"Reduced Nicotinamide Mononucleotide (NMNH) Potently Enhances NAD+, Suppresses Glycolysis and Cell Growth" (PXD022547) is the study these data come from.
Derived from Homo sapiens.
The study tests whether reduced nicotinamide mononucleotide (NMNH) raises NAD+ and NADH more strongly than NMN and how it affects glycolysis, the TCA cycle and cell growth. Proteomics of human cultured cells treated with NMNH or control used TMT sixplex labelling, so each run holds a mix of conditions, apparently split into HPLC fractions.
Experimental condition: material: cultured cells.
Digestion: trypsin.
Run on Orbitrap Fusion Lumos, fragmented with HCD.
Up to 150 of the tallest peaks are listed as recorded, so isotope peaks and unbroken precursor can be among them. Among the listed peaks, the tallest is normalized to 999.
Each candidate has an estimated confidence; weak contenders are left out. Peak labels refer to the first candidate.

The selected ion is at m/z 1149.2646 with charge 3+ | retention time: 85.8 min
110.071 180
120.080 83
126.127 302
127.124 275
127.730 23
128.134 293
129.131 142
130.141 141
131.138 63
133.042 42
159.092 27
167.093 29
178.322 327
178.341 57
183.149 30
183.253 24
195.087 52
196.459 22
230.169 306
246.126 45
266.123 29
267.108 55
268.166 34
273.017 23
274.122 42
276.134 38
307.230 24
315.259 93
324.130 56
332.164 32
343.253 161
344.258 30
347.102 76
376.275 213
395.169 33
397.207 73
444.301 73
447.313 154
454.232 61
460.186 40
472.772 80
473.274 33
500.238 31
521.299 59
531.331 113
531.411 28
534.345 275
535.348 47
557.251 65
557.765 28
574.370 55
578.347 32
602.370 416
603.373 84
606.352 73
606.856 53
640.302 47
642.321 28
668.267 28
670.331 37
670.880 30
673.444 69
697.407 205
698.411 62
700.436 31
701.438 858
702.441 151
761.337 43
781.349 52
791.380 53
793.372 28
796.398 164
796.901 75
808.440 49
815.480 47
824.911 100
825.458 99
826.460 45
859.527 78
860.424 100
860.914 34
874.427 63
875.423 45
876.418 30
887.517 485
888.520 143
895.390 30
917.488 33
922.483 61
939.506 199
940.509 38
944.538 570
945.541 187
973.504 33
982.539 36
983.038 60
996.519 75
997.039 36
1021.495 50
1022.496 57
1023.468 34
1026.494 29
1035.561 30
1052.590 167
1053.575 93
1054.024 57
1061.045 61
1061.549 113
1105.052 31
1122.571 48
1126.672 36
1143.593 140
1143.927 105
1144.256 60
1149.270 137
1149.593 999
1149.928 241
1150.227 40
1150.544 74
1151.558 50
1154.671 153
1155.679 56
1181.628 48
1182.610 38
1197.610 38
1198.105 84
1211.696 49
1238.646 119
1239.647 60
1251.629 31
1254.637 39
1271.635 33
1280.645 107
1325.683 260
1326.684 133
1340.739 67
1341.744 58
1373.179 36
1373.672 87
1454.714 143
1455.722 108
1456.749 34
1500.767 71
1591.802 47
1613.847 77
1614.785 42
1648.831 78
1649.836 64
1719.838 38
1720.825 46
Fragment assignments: 376.275: y1, 447.313: y2, 534.345: y3, 697.407: y4, 825.458: y5, 939.506: y6, 1052.590: y7, 1181.628: y8, 1238.646: y9, 1325.683: y10, 1454.714: y11, 1591.802: y12, 796.398: y12++, 1648.831: y13, 824.911: y13++, 1719.838: y14, 860.424: y14++, 973.504: y16++, 1251.629: y21++, 1373.179: y23++, 343.253: b1, 444.301: b2, 531.331: b3, 602.370: b4, 701.438: b5, 887.517: b6, 944.538: b7, 1154.671: b9, 1211.696: b10, 1340.739: b11, 1500.767: b12, 1613.847: b13, 996.519: b17++, 1061.045: b18++, 1197.610: b21++, 808.440: y5-NH3, 922.483: y6-NH3, 1035.561: y7-NH3, 1271.635: y22-NH3++, 315.259: a1, 673.444: a5, 859.527: a6, 1126.672: a9, 1143.593: precursor-NH3+++, 1149.270: precursor+++, 167.093: int(GH-CO), 195.087: int(GH), 246.126: int(C[+57.0215]I-CO), 266.123: int(AGH), 267.108: int(HE), 268.166: int(GPL), 274.122: int(C[+57.0215]I), 324.130: int(GHE), 347.102: int(GEC[+57.0215]), 395.169: int(AGHE), 397.207: int(PLGE), 460.186: int(LGEC[+57.0215]), 110.071: imm(H), 133.042: imm(C(cam)), 159.092: imm(W), 230.169: cleaved tag, 126.127: reporter, 127.124: reporter, 128.134: reporter, 129.131: reporter, 130.141: reporter, 131.138: reporter, 344.258: b1 isotope, 535.348: y3 isotope, 603.373: b4 isotope, 698.411: y4 isotope, 702.441: b5 isotope, 796.901: y12++ isotope, 826.460: y5 isotope, 888.520: b6 isotope, 940.509: y6 isotope, 945.541: b7 isotope, 1061.549: b18++ isotope, 1143.927: precursor-NH3+++ isotope, 1144.256: precursor-NH3+++ 2nd isotope, 1155.679: b9 isotope, 1198.105: b21++ isotope, 1239.647: y9 isotope, 1326.684: y10 isotope, 1341.744: b11 isotope, 1373.672: y23++ isotope, 1455.722: y11 isotope, 1649.836: y13 isotope
Best candidate: [+229.1629]-ITSAVWGPLGEC[+57.0215]IIAGHESGELNQYSAK[+229.1629] [confident, 99%]
PTMs: a TMT 6/10/11-plex tag on the N-terminus, carbamidomethylation on C12 and a TMT 6/10/11-plex tag on K28; Elemental formula: C147[13C]8H243N37[15N]2O47S; Monoisotopic mass: 3444.7753 Da; Precursor mass error: -1.0 ppm; Source protein: Eukaryotic translation initiation factor 3 subunit I (EIF3I, Q13347); Protein positions: 149-176; Neutral mass: 3444.772 Da; Residues the ladder does not order: P8-L9